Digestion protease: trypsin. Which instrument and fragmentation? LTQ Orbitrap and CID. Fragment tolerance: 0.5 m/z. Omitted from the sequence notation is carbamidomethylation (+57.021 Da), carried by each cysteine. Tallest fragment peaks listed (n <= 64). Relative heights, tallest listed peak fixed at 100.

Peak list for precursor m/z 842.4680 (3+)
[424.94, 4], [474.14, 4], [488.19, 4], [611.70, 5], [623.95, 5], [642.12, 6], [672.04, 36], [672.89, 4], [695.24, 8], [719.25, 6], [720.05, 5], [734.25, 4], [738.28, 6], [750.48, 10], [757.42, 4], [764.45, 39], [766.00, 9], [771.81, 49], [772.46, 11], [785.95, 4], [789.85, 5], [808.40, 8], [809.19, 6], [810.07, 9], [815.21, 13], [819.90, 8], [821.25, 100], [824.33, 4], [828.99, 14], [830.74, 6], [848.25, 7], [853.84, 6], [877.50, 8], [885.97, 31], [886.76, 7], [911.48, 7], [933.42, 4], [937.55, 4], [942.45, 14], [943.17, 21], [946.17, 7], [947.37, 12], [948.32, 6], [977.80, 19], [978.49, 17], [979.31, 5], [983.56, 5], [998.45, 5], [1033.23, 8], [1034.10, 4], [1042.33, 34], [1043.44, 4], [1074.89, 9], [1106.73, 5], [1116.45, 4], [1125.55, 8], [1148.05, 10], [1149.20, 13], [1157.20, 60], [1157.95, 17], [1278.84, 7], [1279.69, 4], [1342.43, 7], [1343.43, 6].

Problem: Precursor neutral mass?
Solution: 2524.382 Da, calculated as (m/z − 1.00728) × 3.

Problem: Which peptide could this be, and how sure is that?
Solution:
1) VLTEQALNEGKPANIVEKM[Oxidation]IVGR, probability 0.99

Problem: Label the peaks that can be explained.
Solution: y8 = 947.37, y12 2+ = 672.04, y14 2+ +GK = 764.45, y15 2+ +E = 828.99, y16 2+ +N = 885.97, y17 2+ +L = 942.45, y18 2+ +A = 977.80, y19 2+ +Q = 1042.33, y19 3+ = 695.24, y20 2+ +E = 1106.73, y21 2+ +T = 1157.20, y21 3+ = 771.81, b9 = 998.45, b15 2+ = 789.85, b21 2+ or y21-H2O 2+ = 1148.05, y8 isotope = 948.32

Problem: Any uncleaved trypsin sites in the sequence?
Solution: Missed cleavage count: 1; located after K18.

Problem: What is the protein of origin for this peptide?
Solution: Elongation factor Ts (tsf, A0A2T5IK99), residues 208 to 230.